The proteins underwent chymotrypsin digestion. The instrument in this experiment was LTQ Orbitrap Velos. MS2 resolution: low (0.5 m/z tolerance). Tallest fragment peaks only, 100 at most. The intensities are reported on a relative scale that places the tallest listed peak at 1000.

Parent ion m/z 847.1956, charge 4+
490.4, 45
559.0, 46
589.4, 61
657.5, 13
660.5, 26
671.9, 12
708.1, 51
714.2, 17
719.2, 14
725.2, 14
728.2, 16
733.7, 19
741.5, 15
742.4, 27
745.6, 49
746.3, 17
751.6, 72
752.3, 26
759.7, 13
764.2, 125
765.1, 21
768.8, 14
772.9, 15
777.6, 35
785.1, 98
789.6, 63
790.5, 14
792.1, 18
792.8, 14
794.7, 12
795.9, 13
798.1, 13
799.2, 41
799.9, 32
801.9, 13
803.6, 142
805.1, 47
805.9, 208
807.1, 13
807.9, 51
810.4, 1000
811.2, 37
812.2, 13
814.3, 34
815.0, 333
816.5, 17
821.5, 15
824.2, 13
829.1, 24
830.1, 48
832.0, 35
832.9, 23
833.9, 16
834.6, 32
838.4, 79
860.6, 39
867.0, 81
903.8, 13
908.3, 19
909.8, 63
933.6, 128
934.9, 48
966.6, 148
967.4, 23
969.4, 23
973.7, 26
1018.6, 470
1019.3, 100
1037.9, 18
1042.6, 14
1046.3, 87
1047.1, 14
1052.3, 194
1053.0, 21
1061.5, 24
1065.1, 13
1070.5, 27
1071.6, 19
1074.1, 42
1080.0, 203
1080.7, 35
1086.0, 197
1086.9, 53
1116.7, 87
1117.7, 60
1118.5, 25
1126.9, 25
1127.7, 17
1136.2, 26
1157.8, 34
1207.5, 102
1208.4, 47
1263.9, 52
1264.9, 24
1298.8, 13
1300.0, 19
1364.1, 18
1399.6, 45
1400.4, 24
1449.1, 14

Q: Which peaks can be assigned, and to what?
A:
y4 490.4
y5 589.4
y6 660.5
y7 789.6
y8 860.6
y9 973.7
y18^2 966.6
b11 1116.7
b22^2 1157.8
b23^2 1207.5
b24^2 1263.9
b27^2 1399.6
b29^3 1018.6
b30^3 1052.3
b31^3 or y31-H2O^3 1086.0
y7+i 790.5
b11+i 1117.7

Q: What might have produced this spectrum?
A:
- LKEGTDSSQGIPQLVSNISAC[Carbamidomethyl]QVIAEAVRTTL	very high

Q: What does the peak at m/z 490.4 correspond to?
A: m/z 490.4 is assigned as y4, that is, the last 4 residues (RTTL), charge 1+.

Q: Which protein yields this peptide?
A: T-complex protein 1 subunit eta (CCT7, Q99832), residues 9 to 40.

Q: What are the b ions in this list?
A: b11, b22, b23, b24, b27, b29 and b30.

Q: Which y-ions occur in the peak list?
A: y4, y5, y6, y7, y8, y9 and y18.